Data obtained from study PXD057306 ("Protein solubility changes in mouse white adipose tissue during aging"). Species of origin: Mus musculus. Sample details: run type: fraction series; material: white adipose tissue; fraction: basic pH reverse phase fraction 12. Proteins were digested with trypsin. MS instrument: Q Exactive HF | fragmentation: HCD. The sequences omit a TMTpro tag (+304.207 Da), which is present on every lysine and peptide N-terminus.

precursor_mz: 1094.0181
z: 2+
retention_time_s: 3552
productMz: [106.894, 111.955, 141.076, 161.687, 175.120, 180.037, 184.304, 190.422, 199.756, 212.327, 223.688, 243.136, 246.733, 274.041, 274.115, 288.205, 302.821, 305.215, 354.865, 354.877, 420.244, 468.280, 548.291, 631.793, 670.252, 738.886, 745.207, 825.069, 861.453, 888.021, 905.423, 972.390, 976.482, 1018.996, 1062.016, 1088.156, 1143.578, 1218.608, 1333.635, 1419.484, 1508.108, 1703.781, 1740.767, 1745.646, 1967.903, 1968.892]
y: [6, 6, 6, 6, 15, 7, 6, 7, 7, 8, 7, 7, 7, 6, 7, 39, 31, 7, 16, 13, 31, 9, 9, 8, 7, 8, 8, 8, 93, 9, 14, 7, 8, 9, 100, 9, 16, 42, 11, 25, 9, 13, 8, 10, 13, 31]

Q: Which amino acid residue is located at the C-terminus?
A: Arginine [R].

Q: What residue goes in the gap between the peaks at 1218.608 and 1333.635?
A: It works out to 115.027, which fits aspartate (D) (residue mass 115.027).

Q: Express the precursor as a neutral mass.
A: 2186.022 Da, i.e. (m/z − 1.00728) × 2.

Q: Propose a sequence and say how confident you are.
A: DTEGM(+15.99)DEIDLAEMELR
Posterior probability: 99%
Alternative assignments: none in contention

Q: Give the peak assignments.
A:
y1	175.120
y2	288.205
tag ion	305.215
b1	420.244
y4	548.291
y7	861.453
b6-CH4SO	905.423
y8	976.482
precursor-CH4SO 2+	1062.016
y10	1218.608
y11	1333.635
y15-CH4SO	1703.781

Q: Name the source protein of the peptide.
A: Plasma membrane calcium-transporting ATPase 4 (Atp2b4, Q6Q477), residues 1073 to 1088.